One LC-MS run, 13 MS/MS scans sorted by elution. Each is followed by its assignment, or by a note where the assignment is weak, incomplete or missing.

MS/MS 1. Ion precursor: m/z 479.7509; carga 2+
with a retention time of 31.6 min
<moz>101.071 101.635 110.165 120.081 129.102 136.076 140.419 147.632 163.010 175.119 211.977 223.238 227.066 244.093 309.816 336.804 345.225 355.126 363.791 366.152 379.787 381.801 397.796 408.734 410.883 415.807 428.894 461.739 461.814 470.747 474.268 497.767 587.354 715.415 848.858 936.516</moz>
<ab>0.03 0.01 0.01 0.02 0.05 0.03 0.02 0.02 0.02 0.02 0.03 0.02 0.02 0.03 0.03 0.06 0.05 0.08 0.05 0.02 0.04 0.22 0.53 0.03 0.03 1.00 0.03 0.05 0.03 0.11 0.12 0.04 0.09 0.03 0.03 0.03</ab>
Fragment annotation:
101.071,Q immonium
175.119,y1
227.066,b2-NH3
244.093,b2
345.225,y3
355.126,b3-NH3
470.747,precursor-H2O^2+
587.354,y5
715.415,y6
Putative peptide: ENQEILGR, medium, 65%

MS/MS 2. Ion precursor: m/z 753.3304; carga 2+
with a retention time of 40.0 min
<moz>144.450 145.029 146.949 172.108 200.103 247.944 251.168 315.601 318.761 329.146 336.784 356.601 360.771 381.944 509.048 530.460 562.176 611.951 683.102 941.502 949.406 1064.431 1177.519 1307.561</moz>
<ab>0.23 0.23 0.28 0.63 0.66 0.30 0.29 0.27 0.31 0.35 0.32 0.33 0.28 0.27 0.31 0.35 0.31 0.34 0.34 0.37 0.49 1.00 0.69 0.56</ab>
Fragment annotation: no assignments
Putative peptide: none found

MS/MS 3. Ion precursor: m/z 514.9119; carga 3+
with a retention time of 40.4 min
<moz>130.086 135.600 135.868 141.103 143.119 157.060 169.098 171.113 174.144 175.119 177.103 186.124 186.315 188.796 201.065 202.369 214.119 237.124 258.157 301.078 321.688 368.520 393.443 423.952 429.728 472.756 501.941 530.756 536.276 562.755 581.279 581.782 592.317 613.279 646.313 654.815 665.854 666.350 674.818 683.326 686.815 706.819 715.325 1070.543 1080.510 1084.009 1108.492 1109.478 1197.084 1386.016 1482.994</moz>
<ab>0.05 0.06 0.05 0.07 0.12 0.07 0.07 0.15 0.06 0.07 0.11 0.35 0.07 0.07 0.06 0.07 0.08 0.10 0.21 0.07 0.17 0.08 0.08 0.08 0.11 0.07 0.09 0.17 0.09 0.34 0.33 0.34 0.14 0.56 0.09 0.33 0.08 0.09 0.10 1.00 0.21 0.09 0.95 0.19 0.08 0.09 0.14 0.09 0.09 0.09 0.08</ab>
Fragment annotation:
143.119,a2
171.113,b2
175.119,y1
258.157,y2-CH4SO
530.756,y9-CH4SO^2+
562.755,y9^2+
581.279,y10-CH4SO^2+
581.782,y10-CH4SO^2+ M+1
613.279,y10^2+
654.815,y11-CH4SO^2+
683.326,y12-CH4SO^2+
686.815,y11^2+
715.325,y12^2+
Putative peptide: LGFTSDTDRVEM(ox)R, fairly high, 90%
Modifications: oxidation on M12; Bonds covered: 5 of 12; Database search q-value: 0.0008

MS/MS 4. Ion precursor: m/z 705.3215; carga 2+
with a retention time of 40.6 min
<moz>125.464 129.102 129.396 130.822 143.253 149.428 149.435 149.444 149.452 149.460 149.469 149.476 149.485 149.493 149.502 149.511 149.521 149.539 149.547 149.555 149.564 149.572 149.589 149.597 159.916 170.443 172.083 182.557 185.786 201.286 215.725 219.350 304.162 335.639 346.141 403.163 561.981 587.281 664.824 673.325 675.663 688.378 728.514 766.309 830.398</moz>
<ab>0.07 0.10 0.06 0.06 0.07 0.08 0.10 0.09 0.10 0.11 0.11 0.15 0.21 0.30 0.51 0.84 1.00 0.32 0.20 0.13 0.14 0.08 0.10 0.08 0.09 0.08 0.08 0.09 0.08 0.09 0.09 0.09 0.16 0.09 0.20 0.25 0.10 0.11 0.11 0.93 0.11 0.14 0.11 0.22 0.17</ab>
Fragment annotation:
304.162,y2
346.141,b3
403.163,b4
587.281,y5-CH4SO
673.325,precursor-CH4SO^2+
766.309,y6
830.398,y7-CH4SO
Putative peptide: (pyro)-QYAGLKDM(ox)AEER, fairly high, 90%
Modifications: cyclisation to pyroglutamate on the N-terminus and oxidation on M8; Bonds covered: 4 of 11; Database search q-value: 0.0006

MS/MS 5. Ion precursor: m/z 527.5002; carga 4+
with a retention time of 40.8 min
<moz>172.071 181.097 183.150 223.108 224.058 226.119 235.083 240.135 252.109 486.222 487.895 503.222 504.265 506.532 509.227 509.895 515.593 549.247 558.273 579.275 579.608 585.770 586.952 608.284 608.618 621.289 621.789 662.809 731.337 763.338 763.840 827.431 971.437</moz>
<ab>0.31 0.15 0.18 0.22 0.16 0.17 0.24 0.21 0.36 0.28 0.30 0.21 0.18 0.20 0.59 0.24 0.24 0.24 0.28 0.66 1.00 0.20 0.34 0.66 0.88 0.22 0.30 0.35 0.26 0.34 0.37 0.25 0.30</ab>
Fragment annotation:
172.071,b2
486.222,y8^2+
509.227,y13^3+
549.247,y4
579.275,y15^3+
579.608,y15^3+ M+1
585.770,y10^2+
608.284,y16^3+
608.618,y16^3+ M+1
621.289,y11^2+
621.789,y11^2+ M+1
731.337,y13-CH4SO^2+
763.338,y13^2+
763.840,y13^2+ M+1
971.437,y8
Putative peptide: NGLSPIHM(ox)AAQGDHLDC(cam)VR, fairly high, 90%
Modifications: oxidation on M8 and carbamidomethylation on C17; Bonds covered: 8 of 18; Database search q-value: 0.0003

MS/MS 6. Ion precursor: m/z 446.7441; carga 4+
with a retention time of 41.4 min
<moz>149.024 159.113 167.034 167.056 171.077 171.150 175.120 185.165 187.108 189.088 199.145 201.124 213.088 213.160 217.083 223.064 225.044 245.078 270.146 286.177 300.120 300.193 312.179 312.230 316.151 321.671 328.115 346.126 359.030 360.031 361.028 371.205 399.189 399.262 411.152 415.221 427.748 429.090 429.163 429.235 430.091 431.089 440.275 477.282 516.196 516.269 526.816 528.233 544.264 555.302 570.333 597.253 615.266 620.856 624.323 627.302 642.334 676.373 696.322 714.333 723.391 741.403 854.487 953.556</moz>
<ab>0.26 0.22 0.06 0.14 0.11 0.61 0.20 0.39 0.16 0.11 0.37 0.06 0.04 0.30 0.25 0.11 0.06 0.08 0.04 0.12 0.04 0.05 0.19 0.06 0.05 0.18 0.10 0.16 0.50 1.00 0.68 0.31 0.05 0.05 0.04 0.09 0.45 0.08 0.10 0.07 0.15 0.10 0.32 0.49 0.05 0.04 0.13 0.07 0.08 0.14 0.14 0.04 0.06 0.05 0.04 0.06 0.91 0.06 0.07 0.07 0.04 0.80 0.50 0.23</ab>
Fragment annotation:
159.113,int. SV-CO
171.077,int. TS-H2O
171.150,a2
175.120,y1
185.165,int. VL-CO
187.108,int. SV
189.088,int. TS
199.145,b2
201.124,int. VT
213.160,int. VL
217.083,int. TD
245.078,int. DE
286.177,int. SVV
300.193,b3
312.179,y2
312.230,int. VVL
316.151,int. VTD
321.671,y5^2+
328.115,int. TDE-H2O
346.126,int. TDE
371.205,y6^2+
399.262,int. SVVL
415.221,b4
427.748,y7^2+
440.275,y3
477.282,y8^2+
516.269,a5
526.816,y9^2+
544.264,b5
555.302,y4
570.333,y10^2+
620.856,y11^2+
624.323,y5-H2O
627.302,b6-H2O
642.334,y5
676.373,y12-H2O^2+
714.333,b7-H2O
723.391,y6-H2O
741.403,y6
854.487,y7
953.556,y8
Putative peptide: VVTDETSVVLVSDKHR, high, 99%
Modifications: none; Bonds covered: 14 of 15; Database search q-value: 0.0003

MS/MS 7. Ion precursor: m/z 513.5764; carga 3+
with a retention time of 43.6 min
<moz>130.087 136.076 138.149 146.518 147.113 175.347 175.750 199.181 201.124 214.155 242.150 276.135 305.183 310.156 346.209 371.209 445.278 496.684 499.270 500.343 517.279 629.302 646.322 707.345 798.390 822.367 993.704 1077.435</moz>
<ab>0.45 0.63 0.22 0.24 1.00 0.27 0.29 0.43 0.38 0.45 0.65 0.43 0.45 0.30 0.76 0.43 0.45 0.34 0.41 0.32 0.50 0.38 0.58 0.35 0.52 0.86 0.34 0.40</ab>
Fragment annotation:
130.087,y1-NH3
147.113,y1
214.155,a2
242.150,b2
276.135,int. FQ
346.209,y3
371.209,b3-H2O
445.278,y4
499.270,b4-H2O
517.279,b4
646.322,b5
707.345,y6
822.367,y7
Putative peptide: QIFQEADDM(ox)VAQK, high, 99%
Modifications: oxidation on M9; Bonds covered: 8 of 12; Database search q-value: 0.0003

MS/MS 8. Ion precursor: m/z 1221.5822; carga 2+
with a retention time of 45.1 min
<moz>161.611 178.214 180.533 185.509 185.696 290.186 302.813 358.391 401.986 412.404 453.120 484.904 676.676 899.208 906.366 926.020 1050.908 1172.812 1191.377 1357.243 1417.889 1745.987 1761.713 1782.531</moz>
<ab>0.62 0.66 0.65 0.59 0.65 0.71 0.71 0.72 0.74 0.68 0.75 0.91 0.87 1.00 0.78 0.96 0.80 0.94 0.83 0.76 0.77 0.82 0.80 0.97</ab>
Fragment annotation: no assignments
Putative peptide: no reliable match

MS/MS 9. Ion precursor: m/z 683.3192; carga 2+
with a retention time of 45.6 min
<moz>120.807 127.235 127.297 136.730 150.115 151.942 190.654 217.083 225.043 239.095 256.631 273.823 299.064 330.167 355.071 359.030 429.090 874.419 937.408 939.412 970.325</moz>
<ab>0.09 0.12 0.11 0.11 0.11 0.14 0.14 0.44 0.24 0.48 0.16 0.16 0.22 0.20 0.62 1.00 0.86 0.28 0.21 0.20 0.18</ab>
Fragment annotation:
874.419,b8
939.412,y8
Putative peptide: QNLAGKM(ox)DTEDK, low, 50%

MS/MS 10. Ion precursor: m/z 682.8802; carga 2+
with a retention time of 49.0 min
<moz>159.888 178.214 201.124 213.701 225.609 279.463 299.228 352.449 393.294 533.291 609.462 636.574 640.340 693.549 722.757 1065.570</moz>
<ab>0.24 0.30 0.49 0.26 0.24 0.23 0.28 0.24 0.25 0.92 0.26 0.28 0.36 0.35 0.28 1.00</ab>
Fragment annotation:
201.124,b2
533.291,y9^2+
1065.570,y9
Putative peptide: TVVVTTIM(ox)PLM(ox)K, low, 60%

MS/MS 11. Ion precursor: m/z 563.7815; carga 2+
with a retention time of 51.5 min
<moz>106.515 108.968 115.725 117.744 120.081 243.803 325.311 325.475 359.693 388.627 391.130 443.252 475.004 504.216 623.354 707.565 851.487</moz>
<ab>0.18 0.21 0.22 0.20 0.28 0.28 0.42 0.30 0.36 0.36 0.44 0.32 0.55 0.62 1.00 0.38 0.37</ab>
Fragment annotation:
391.130,b3
504.216,b4
623.354,y5
Putative peptide: M(ox)ENLYTALR, fairly high, 90%
Modifications: oxidation on M1; Bonds covered: 2 of 8; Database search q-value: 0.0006

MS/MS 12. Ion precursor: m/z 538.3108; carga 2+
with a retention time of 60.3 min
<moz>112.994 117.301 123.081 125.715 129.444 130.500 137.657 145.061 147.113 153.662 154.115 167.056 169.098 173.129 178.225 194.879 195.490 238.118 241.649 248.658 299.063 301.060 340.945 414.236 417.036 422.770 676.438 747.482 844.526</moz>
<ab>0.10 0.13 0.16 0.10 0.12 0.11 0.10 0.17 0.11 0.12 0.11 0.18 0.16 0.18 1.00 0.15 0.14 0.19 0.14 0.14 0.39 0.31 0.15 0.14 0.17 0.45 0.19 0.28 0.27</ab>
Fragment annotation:
145.061,b2
147.113,y1
422.770,y8^2+
676.438,y6
747.482,y7
844.526,y8
Putative peptide: SGSPAVLAFVK, high, 99%
Modifications: none; Bonds covered: 5 of 10; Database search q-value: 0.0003

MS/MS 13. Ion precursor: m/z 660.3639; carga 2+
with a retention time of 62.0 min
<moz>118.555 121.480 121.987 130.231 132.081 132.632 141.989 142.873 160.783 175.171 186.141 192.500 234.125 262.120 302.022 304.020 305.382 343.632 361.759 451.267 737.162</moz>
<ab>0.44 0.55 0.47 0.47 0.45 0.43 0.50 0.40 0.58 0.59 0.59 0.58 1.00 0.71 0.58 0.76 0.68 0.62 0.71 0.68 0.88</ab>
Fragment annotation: no assignments
Putative peptide: no reliable match

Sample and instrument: The enzyme used for digestion was trypsin. MS instrument: Orbitrap Fusion Lumos.